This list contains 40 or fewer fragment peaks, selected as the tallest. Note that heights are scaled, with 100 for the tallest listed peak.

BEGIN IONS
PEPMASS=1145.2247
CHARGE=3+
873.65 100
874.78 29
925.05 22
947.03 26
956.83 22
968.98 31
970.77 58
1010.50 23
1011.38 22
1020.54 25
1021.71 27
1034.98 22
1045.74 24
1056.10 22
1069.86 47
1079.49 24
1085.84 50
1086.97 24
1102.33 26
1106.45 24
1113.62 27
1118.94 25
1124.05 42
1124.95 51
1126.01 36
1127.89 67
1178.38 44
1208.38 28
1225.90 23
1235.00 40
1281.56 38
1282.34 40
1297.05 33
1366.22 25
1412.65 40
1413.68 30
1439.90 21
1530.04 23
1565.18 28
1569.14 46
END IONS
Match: AQVEEFYVITWESGKEQIFEM(ox)PTGGAAIMR
Estimated confidence: 90%
PTMs: oxidation on M21
Molecular formula: C154H233N37O48S2
Mass error: +4.4 ppm
Intensity explained: 34%
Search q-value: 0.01
Precursor neutral mass: 3432.652 Da
What each peak is:
* 873.65 = y9
* 1020.54 = y10 +M(ox)
* 1034.98 = y19(2+)
* 1127.89 = y20(2+) +W
* 1178.38 = y21(2+) +T
* 1235.00 = y22(2+) +I
* 1069.86 = b18(2+)
* 1281.56 = b21(2+) +FEM(ox)
* 1565.18 = b28(2+)
* 1225.90 = y22-H2O(2+)
* 874.78 = y9 13C

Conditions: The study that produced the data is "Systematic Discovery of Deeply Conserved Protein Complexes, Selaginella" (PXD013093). Organism of origin: Selaginella moellendorffii. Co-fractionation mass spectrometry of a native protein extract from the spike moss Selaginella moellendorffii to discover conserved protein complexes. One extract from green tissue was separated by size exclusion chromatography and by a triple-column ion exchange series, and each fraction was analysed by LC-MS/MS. Sample conditions: run type: fraction series; material: green tissue; extract: native protein extract, size exclusion chromatography; fraction: SEC fraction 06. Protease used: trypsin. Acquired on Orbitrap Fusion Lumos. Fragment tolerance: 0.5 m/z.